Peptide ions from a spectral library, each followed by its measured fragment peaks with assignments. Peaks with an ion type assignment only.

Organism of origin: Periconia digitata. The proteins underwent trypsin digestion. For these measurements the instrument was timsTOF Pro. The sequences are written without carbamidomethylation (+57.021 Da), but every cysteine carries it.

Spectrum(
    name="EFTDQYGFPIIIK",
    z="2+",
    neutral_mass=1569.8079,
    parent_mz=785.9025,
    ms2={1294.6820: (30, "y11"), 1276.6870: (4, "y11-H2O"), 1193.6470: (33, "y10"), 1078.6030: (17, "y9"), 1061.6040: (21, "y9-NH3"), 988.3960: (12, "b8"), 970.3870: (18, "b8-H2O"), 950.5660: (100, "y8"), 841.3250: (7, "b7"), 823.3220: (5, "b7-H2O"), 766.3020: (31, "b6-H2O"), 730.4800: (27, "y6"), 639.3320: (7, "y11-NH3++"), 621.2400: (19, "b5"), 603.2350: (23, "b5-H2O"), 583.4120: (84, "y5"), 492.2070: (18, "int(FTDQ)"), 378.1670: (6, "b3"), 373.2760: (14, "y3"), 345.1370: (4, "int(TDQ)"), 277.1130: (7, "b2"), 260.1950: (10, "y2")}
)
Estimated probability: 0.99

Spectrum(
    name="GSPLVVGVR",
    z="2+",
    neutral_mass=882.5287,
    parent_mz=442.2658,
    ms2={739.4750: (80, "y7"), 642.4250: (73, "y6"), 529.3420: (100, "y5"), 512.3100: (3, "y5-NH3"), 454.2650: (3, "b5"), 430.2730: (38, "y4"), 412.2660: (3, "y4-H2O"), 337.1840: (2, "b4-H2O"), 331.2040: (9, "y3"), 257.1570: (3, "y2-NH3")}
)
Estimated probability: 0.99